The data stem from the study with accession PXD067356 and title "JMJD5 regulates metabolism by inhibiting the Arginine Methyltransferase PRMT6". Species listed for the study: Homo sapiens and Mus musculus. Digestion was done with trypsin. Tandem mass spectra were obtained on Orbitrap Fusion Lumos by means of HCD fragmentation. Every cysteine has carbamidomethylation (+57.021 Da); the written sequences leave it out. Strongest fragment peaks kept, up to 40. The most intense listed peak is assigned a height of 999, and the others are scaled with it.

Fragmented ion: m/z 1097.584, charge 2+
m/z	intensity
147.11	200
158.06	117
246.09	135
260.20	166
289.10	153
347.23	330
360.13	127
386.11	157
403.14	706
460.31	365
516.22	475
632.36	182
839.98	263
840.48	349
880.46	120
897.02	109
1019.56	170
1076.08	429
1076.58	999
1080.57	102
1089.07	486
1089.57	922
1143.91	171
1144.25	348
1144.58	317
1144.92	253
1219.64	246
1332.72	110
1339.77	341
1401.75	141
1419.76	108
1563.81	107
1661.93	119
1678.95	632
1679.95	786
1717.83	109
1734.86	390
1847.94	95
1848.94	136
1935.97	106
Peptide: [Carbamyl]-NMNLPEIPRNINIGDISIK, high, 90%
Mods: carbamylation on the N-terminus; Elemental formula: C94H160N28O30S; Calculated monoisotopic mass: 2193.1576 Da; Explained intensity: 66%; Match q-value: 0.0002; Measured neutral mass: 2193.153 Da
Peak labels:
147.11	200	y1
158.06	117	b1
246.09	135	MN internal
260.20	166	y2
289.10	153	b2
347.23	330	y3
360.13	127	unassigned
386.11	157	b3-17
403.14	706	b3
460.31	365	y4
516.22	475	b4
632.36	182	y6
839.98	263	y15^2
840.48	349	y15^2 M+1
880.46	120	unassigned
897.02	109	unassigned
1019.56	170	unassigned
1076.08	429	unassigned
1076.58	999	unassigned
1080.57	102	unassigned
1089.07	486	precursor-17^2
1089.57	922	precursor-17^2 M+1
1143.91	171	unassigned
1144.25	348	unassigned
1144.58	317	unassigned
1144.92	253	unassigned
1219.64	246	unassigned
1332.72	110	unassigned
1339.77	341	y12
1401.75	141	unassigned
1419.76	108	unassigned
1563.81	107	unassigned
1661.93	119	y15-17
1678.95	632	y15
1679.95	786	y15 M+1
1717.83	109	b15-17
1734.86	390	b15
1847.94	95	b16
1848.94	136	b16 M+1
1935.97	106	unassigned